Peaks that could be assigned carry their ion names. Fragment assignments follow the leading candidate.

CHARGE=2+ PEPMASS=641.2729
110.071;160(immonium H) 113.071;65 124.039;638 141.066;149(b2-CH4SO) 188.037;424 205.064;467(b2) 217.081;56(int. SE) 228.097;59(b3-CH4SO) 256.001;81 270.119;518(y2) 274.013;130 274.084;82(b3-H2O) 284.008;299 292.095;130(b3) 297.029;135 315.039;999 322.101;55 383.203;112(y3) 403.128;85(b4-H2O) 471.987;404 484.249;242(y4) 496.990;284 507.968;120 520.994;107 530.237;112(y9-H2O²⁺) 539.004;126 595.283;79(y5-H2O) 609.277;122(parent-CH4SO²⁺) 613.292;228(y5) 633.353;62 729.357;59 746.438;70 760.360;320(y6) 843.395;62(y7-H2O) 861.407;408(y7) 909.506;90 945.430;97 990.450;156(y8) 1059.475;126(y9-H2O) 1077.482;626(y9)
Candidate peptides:
* GM(+15.99)SETFETLHN, probability 0.99
Modifications: oxidation on M2
Calculated mass: 1280.5343 Da
Share of listed intensity explained: 50%
From protein: Protein canopy homolog 3 (CNPY3, Q9BT09)
Taxon: Homo sapiens

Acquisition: The sample under study is from Homo sapiens. Peptide fragmentation: HCD.